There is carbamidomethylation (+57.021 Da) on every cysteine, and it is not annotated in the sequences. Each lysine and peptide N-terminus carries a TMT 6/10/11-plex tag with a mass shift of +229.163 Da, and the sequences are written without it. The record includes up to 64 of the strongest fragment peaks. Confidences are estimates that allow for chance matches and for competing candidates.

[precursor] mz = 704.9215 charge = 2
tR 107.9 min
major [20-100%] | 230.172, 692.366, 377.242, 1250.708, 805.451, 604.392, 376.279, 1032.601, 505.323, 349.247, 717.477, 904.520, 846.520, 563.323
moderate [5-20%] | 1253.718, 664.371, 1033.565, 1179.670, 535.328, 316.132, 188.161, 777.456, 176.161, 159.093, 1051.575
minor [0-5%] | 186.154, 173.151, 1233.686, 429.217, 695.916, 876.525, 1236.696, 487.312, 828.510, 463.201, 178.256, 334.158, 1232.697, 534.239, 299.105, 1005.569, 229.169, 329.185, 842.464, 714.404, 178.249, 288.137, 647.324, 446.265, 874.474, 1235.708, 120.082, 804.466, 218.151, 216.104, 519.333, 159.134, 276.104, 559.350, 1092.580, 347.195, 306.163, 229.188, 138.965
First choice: FWEIVEK (0.99)
Molecular formula: C63[13C]8H107N11[15N]2O16; Matched intensity: 79%; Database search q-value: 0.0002; From protein: Acetyl-coenzyme A synthetase (acsA, B8FTY5); Organism: Desulfitobacterium hafniense; Precursor neutral mass: 1407.828 Da
Matched peaks:
376.28  y1+
505.32  y2+
604.39  y3+
717.48  y4+
846.52  y5+
1032.60  y6+
377.24  b1+
563.32  b2+
692.37  b3+
805.45  b4+
904.52  b5+
1033.57  b6+
487.31  y2-H2O+
828.51  y5-H2O+
349.25  a1+
535.33  a2+
664.37  a3+
777.46  a4+
876.53  a5+
1005.57  a6+
695.92  precursor-H2O++
288.14  internal WE-CO
316.13  internal WE
429.22  internal WEI
120.08  immonium F
159.09  immonium W
230.17  cleaved tag

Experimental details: The sample is from Desulfitobacterium hafniense DCB-2. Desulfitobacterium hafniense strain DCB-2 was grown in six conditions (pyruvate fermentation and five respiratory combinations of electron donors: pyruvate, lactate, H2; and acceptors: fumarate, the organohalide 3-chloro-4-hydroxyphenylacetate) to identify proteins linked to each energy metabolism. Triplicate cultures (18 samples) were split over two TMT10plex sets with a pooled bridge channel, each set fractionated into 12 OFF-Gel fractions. Sample details: strain: DCB-2; material: cells; extract: OFF-Gel peptide fraction; fraction: 02. The peptides result from digestion with trypsin. How were the spectra acquired? On Orbitrap Fusion Lumos, using HCD.